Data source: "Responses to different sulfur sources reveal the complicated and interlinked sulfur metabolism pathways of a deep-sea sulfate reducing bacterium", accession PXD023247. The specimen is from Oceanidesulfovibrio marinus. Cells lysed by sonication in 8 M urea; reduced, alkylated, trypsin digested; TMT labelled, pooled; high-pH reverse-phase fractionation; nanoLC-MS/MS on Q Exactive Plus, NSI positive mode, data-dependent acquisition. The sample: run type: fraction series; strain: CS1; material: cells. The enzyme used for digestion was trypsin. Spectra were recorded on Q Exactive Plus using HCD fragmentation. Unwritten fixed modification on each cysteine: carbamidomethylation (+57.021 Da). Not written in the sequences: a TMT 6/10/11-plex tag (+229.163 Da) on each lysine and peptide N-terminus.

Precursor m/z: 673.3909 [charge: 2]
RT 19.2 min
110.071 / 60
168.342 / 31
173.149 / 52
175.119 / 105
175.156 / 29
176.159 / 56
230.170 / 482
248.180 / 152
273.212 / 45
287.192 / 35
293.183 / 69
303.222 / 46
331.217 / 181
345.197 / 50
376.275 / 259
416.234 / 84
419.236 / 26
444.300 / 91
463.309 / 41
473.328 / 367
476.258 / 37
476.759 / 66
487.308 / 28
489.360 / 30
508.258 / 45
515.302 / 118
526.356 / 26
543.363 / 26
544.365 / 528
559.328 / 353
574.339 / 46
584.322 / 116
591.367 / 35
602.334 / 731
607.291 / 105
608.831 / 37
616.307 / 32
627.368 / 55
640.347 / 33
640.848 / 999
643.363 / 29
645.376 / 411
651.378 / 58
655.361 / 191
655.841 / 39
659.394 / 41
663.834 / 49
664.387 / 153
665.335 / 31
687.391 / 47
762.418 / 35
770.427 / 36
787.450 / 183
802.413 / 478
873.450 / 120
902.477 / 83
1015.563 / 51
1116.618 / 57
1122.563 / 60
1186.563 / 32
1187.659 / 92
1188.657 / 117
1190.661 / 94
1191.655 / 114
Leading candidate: TIDQDAPK (near certain)
PTMs: only the fixed ones
Precursor mass error: +1.3 ppm
Bond coverage: 7 of 7
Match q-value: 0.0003
Precursor neutral mass: 1344.767 Da
Cleavage: one end was not made by the enzyme
Order not shown by the fragments: none
Interpreted peaks: y1 at 376.275, y2 at 473.328, y3 at 544.365, y4 at 659.394, y5 at 787.450, y6 at 902.477, y7 at 1015.563, b1 at 331.217, b2 at 444.300, b3 at 559.328, b4 at 687.391, b5 at 802.413, b6 at 873.450, y3-H2O at 526.356, y5-NH3 at 770.427, a1 at 303.222, precursor-H2O^2+ at 664.387, whole tag at 230.170